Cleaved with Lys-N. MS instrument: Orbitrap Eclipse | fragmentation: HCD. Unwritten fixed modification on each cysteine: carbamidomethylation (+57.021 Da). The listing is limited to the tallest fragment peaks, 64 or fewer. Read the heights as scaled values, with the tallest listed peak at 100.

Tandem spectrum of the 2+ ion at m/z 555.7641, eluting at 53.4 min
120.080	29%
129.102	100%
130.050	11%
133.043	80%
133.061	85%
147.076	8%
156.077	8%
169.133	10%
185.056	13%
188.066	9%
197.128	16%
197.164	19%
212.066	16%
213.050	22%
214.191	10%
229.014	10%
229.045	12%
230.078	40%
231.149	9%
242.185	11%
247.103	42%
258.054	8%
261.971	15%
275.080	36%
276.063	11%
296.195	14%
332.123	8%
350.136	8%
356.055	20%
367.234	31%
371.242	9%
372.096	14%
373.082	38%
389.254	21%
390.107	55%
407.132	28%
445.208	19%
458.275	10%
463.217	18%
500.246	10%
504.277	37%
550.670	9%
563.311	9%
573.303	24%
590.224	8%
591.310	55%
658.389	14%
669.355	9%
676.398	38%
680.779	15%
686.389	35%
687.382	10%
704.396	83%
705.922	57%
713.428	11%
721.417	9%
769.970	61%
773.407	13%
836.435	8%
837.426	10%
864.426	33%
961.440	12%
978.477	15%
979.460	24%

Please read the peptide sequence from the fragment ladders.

Precursor (2+) at m/z 555.7641: neutral mass 1109.514 Da.

The y ions, taken from the C-terminus, build up from water plus a proton (19.018):
y1 133.061: +114.043 = N
y2 247.103: +114.042 = N
y3 407.132: +160.029 = C(+57.02)
How far from the last y ion to MH+? 703.39 = a gap of unknown composition

Here is the b series, read from the N-terminus and starting from a proton (1.007):
b2 242.185: +241.178 = a gap that could be K + L/I
b3 389.254: +147.069 = F
b4 504.277: +115.023 = D
b5 591.310: +87.033 = S
b6 704.396: +113.086 = L/I
b7 864.426: +160.030 = C(+57.02)
b8 978.477: +114.051 = N
Gap between the last b ion and the whole peptide (MH+, less water): 114.03 = N

The steps fix <gap 241.178>FDSLCNN, where a mass stands for residues that they leave open. L is written for L/I.

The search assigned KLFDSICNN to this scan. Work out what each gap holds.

The gap of 241.178 is KL, calculated 241.179.
Whole peptide: calculated 1109.518 Da, measured 1109.514.

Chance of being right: 99%
Annotation: 120.08 (Imm-F); 133.04 (Imm-C(cam)); 133.06 (y1); 214.19 (a2); 230.08 (y2-NH3); 242.19 (b2); 247.10 (y2); 275.08 (CN internal); 332.12 (FDS-H2O internal); 350.14 (FDS internal); 371.24 (b3-H2O); 389.25 (b3); 390.11 (y3-NH3); 407.13 (y3); 463.22 (LFDS internal); 504.28 (b4); 573.30 (b5-H2O); 590.22 (y5-NH3); 591.31 (b5); 676.40 (a6); 686.39 (b6-H2O); 704.40 (b6); 836.44 (a7); 864.43 (b7); 961.44 (b8-NH3); 978.48 (b8)